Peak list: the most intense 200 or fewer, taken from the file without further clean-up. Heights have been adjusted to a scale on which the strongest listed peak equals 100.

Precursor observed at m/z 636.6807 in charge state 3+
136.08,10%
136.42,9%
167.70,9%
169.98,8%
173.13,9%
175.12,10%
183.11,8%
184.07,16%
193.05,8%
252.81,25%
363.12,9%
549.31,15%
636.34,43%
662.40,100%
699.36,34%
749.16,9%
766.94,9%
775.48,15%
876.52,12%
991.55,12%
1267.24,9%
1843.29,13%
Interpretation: KDDLNIFADTIINIFR (0.90)
Mods: none | Calculated mass: 1907.0153 Da | Intensity explained: 51% | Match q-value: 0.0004 | Source protein: Tubulin-specific chaperone D (NEMVEDRAFT_v1g123924, A7SMP4) | Protein positions: 948-963 | Taxon: Nematostella vectensis
Matched peaks:
175.12 → y1
549.31 → y4
662.40 → y5
699.36 → b6
775.48 → y6
876.52 → y7
991.55 → y8

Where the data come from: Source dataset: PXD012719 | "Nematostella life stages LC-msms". Species of origin: Nematostella vectensis. Proteolysis was carried out with trypsin. Acquisition was done on Q Exactive. The software merged each recognised isotope cluster into one peak at charge 1.